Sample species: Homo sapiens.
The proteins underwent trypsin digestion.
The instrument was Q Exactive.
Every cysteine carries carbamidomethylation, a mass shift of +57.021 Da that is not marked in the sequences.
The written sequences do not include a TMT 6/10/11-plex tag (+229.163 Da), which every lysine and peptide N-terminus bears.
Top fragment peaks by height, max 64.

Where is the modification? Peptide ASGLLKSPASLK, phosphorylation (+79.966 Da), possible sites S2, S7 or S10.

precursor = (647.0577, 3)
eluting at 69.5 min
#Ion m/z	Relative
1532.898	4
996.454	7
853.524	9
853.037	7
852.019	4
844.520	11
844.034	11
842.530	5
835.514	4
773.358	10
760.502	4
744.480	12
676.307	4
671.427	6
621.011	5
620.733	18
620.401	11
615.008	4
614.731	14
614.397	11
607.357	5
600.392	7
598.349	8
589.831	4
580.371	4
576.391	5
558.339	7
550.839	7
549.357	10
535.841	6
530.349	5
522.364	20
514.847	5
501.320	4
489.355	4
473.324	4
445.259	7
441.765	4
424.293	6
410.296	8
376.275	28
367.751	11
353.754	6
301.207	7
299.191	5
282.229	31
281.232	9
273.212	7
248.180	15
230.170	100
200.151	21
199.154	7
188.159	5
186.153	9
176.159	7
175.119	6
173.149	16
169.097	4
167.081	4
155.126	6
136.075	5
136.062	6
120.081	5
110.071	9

Answer: S7 (ASGLLKS[+79.9663]PASLK). The signal assigned to y3 at 576.391, b7^2+ at 598.349 and y5 at 744.480 is compatible with S7 and not with S10. When tested against b3 at 445.259, b4 at 558.339 and b5 at 671.427, the placement at S7 holds and the placement at S2 does not.

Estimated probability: 0.99
Fragment matches:
intact tag	230.170
a1	273.212
b1	301.207
y1	376.275
b3	445.259
y2	489.355
b6^2+	514.847
a4	530.349
b7-H3PO4^2+	549.357
b4	558.339
y3	576.391
b7-NH3^2+	589.831
b7^2+	598.349
p-H3PO4^3+	614.397
p-H3PO4^3+ isotope	614.731
b5	671.427
y5	744.480